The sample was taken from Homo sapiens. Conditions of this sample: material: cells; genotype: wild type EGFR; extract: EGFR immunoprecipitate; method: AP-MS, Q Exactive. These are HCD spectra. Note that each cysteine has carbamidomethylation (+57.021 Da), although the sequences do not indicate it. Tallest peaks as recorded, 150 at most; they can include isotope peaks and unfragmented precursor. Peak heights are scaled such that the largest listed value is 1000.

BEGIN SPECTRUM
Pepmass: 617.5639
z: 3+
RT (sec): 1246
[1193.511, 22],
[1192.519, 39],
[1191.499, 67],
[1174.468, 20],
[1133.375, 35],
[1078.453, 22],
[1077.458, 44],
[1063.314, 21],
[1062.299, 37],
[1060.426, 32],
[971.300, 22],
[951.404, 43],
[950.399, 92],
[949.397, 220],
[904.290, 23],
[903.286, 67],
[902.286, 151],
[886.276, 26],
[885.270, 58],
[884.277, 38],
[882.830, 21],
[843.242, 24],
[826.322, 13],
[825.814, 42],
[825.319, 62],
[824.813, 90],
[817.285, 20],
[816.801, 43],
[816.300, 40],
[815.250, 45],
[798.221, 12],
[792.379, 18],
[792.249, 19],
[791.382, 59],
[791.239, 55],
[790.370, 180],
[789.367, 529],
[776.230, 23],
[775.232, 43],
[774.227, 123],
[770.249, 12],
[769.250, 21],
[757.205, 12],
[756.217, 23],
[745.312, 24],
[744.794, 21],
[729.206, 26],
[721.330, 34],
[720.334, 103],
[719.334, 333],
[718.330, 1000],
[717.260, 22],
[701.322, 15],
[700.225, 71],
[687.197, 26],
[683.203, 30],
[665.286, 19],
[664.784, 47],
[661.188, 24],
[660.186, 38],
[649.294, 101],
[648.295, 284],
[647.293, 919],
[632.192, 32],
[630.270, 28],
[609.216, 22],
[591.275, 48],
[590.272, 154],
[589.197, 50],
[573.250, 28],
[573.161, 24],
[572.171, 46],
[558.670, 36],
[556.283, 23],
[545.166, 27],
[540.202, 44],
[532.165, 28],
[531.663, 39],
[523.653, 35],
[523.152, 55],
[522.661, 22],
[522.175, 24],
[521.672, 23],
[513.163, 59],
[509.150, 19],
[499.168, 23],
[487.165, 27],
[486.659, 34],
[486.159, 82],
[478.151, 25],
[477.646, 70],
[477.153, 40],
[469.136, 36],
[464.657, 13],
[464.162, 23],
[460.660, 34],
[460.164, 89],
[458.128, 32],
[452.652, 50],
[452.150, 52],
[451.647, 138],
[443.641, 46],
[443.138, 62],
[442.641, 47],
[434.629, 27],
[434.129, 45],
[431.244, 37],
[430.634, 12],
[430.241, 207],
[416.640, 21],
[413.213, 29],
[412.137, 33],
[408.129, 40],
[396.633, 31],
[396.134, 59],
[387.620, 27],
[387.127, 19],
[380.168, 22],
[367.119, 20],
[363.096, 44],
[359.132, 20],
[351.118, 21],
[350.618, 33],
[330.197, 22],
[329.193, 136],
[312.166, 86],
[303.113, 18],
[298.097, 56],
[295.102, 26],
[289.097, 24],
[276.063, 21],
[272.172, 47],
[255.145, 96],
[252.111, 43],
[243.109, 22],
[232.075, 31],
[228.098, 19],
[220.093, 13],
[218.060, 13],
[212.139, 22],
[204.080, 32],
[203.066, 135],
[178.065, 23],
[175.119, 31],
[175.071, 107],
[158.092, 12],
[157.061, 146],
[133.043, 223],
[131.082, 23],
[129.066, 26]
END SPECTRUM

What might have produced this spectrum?
SDCCHNQCAAGCTGPR (almost certain, 99%)

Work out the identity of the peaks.
129.066 internal AG, 133.043 Imm-C(cam), 158.092 y1-NH3, 175.071 a2, 175.119 y1, 203.066 b2, 204.080 internal CA-CO, 218.060 internal GC, 232.075 internal CA, 243.109 internal NQ, 252.111 internal HN, 255.145 y2-NH3, 272.172 y2, 276.063 internal DC, 289.097 internal QC, 298.097 internal CH, 303.113 internal CAA, 312.166 y3-NH3, 329.193 y3, 330.197 y3 M+1, 363.096 b3, 380.168 internal HNQ, 387.620 b6²⁺, 412.137 internal CHN, 413.213 y4-NH3, 430.241 y4, 431.244 y4 M+1, 442.641 b7-H2O²⁺, 443.138 b7-NH3²⁺, 443.641 b7-NH3²⁺ M+1, 451.647 b7²⁺, 452.150 b7²⁺ M+1, 452.652 b7²⁺ M+2, 458.128 internal CCH, 522.661 b8-H2O²⁺, 523.152 b8-NH3²⁺, 523.653 b8-NH3²⁺ M+1, 531.663 b8²⁺, 532.165 b8²⁺ M+1, 540.202 internal CHNQ, 558.670 b9-NH3²⁺, 572.171 internal CCHN, 573.250 y5-NH3, 590.272 y5, 591.275 y5 M+1, 630.270 y6-NH3, 632.192 a5, 647.293 y6, 648.295 y6 M+1, 649.294 y6 M+2, 660.186 b5, 661.188 b5 M+1, 664.784 y12²⁺, 665.286 y12²⁺ M+1, 718.330 y7, 719.334 y7 M+1, 720.334 y7 M+2, 744.794 y13²⁺, 756.217 b6-H2O, 757.205 b6-NH3, 774.227 b6, 775.232 b6 M+1, 776.230 b6 M+2, 789.367 y8, 790.370 y8 M+1, 816.300 y14-NH3²⁺, 816.801 y14-NH3²⁺ M+1, 824.813 y14²⁺, 825.319 y14²⁺ M+1, 825.814 y14²⁺ M+2, 826.322 y14²⁺ M+3, 884.277 b7-H2O, 902.286 b7, 903.286 b7 M+1, 904.290 b7 M+2, 949.397 y9, 950.399 y9 M+1, 951.404 y9 M+2, 1060.426 y10-NH3, 1077.458 y10, 1078.453 y10 M+1, 1174.468 y11-NH3, 1191.499 y11

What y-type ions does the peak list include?
y1, y2, y3, y4, y5, y6, y7, y8, y9, y10, y11, y12, y13 and y14.